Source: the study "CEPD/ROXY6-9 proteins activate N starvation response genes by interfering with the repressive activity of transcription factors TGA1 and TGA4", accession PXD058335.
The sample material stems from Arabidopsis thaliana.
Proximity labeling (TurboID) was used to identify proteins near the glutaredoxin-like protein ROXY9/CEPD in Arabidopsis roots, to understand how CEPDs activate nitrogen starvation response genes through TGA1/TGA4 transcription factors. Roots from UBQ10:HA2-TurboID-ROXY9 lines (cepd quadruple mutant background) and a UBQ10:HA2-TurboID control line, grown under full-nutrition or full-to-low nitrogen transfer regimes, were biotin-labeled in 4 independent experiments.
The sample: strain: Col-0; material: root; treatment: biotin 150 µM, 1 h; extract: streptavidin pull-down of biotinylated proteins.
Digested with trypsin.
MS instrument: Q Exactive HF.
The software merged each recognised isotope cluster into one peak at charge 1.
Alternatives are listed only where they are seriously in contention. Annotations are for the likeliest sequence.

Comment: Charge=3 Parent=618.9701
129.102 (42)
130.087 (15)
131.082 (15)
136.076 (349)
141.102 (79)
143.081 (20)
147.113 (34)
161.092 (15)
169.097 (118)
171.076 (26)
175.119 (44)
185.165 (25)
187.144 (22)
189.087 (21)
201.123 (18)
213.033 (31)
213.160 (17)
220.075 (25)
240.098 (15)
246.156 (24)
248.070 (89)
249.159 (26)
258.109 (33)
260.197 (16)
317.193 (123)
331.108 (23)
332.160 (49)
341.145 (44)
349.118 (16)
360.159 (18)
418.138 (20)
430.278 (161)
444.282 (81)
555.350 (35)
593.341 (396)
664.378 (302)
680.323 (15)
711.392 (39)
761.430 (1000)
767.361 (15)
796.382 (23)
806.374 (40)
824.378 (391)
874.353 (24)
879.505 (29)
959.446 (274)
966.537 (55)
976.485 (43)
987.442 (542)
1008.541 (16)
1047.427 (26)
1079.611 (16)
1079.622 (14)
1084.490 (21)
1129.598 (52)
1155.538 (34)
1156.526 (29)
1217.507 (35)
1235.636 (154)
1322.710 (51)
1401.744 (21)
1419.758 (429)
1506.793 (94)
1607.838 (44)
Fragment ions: y1 (147.113), y2 (260.197), y4 (444.282), y8 (879.505), y9 (966.537), y10 (1079.622), y13 (1322.710), y14 (1419.758), y15 (1506.793), y16 (1607.838), b2 (248.070), b3 (349.118), y1-H2O (129.102), y1-NH3 (130.087), y14-H2O (1401.744), b3-H2O (331.108), b4-H2O (418.138), a2 (220.075)
Matches:
1. SC[+57.0215]TSPGADISGHLQPSLK, 0.99
Modified residues: carbamidomethylation on C2
Elemental formula: C77H127N23O28S
Calculated mass: 1853.8942 Da
Mass error: -3.1 ppm
Share of listed intensity explained: 19%
Bonds covered: 10 of 17
Observed mass: 1853.888 Da
Stretches of unproven order: S1-C2, G6-D8, G11-Q14, P15-S16